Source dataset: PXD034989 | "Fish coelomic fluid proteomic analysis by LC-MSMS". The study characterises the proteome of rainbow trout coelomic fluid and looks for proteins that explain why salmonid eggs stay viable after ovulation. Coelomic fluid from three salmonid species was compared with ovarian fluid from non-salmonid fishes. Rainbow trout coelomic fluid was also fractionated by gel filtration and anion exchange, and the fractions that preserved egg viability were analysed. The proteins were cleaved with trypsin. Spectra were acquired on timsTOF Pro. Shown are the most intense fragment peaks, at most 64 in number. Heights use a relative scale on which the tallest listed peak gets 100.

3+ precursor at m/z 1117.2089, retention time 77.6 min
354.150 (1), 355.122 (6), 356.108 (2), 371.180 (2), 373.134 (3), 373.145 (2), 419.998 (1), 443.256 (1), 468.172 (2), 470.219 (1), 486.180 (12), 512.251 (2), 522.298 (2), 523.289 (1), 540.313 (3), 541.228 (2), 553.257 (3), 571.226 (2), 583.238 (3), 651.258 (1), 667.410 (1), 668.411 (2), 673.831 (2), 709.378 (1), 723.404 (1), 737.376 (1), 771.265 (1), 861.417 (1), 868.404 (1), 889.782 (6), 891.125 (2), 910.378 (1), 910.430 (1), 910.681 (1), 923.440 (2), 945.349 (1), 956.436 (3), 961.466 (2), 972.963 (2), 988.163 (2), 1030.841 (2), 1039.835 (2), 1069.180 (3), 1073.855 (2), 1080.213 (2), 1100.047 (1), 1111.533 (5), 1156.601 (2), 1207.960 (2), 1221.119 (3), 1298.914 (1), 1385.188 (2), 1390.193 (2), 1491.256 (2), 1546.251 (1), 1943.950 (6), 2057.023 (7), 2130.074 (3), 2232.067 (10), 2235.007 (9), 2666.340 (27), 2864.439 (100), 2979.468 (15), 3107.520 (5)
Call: [Acetyl]-AEQDPTPEQLAAIAAANEEAEGGVNYKPPAQK, probability 90%
Mods: acetylation on the N-terminus | Molecular formula: C144H225N39O53 | Calculated monoisotopic mass: 3348.6110 Da | Matched intensity: 68% | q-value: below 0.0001 | Neutral mass: 3348.605 Da
Explained peaks: [(355.122, "internal EQD-H2O"), (373.134, "internal EQD"), (443.256, "y4"), (468.172, "b4-H2O"), (486.180, "b4"), (523.289, "y5-NH3"), (540.313, "y5"), (553.257, "internal PTPEQ"), (583.238, "b5"), (668.411, "y6"), (910.378, "b8"), (1100.047, "y22(2+)"), (1111.533, "precursor-NH3(3+)"), (1156.601, "y23(2+)"), (1943.950, "y19"), (2057.023, "y20"), (2666.340, "y26"), (2864.439, "y28"), (2979.468, "y29"), (3107.520, "y30")]